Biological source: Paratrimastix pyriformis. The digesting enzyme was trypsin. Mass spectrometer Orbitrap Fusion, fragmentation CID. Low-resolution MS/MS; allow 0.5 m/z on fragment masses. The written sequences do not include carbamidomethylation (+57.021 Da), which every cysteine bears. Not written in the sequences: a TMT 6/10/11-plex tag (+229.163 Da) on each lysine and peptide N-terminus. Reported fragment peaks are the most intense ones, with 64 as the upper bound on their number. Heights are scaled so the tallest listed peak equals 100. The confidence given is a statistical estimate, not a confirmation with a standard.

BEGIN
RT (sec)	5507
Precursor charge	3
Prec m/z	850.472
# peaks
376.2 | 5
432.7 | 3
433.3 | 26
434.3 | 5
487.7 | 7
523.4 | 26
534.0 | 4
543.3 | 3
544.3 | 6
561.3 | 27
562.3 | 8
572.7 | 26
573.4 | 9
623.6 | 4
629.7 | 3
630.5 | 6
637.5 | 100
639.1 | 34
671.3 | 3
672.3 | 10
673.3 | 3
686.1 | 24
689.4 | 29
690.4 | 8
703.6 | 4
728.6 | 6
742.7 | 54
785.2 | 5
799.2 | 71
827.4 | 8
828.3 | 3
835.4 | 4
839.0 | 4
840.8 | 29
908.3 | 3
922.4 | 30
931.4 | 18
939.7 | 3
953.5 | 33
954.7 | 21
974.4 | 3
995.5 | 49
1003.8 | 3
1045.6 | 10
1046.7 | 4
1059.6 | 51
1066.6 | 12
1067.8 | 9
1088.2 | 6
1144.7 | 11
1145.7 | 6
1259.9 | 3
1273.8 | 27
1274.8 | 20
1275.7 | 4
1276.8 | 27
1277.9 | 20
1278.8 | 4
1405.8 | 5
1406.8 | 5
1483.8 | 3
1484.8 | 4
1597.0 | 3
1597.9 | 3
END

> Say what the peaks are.
  376.2 y1 +K
  433.3 y2 +G
  561.3 y3 +Q
  689.4 y4 +Q
  953.5 y6 +TY
  1066.6 y7 +L
  534.0 y7++
  1276.8 y9 +PI
  639.1 y9++
  1405.8 y10 +E
  703.6 y10++
  974.4 b7
  487.7 b7++
  1045.6 b8 +A
  523.4 b8++
  1144.7 b9 +V
  572.7 b9++
  1273.8 b10 +E
  637.5 b10++
  686.1 b11++ +P
  1483.8 b12 +I
  742.7 b12++
  1597.0 b13 +L
  799.2 b13++
  931.4 b15++ +TY
  995.5 b16++ +Q
  543.3 y3-H2O
  672.3 y4-NH3
  835.4 y5-NH3
  840.8 b14-H2O++ or b14-NH3++
  922.4 b15-H2O++ or b15-NH3++
  434.3 y2 13C
  562.3 y3 13C
  673.3 y4-NH3 13C
  690.4 y4 13C
  954.7 y6 13C
  1046.7 b8 13C
  1067.8 y7 13C
  1145.7 b9 13C
  1274.8 b10 13C
  1277.9 y9 13C
  1406.8 y10 13C
  1484.8 b12 13C
  1597.9 b13 13C

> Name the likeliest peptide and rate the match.
RADETTAAVEPILTYQQGK
Reliability: 99%
Alternatives: n/a

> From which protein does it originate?
glycine dehydrogenase (aminomethyl-transferring) (B0F466), residues 489 to 507; the same sequence is also encoded elsewhere (other genes: 1).

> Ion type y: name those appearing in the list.
y1, y2, y3, y4, y6, y7, y9 and y10.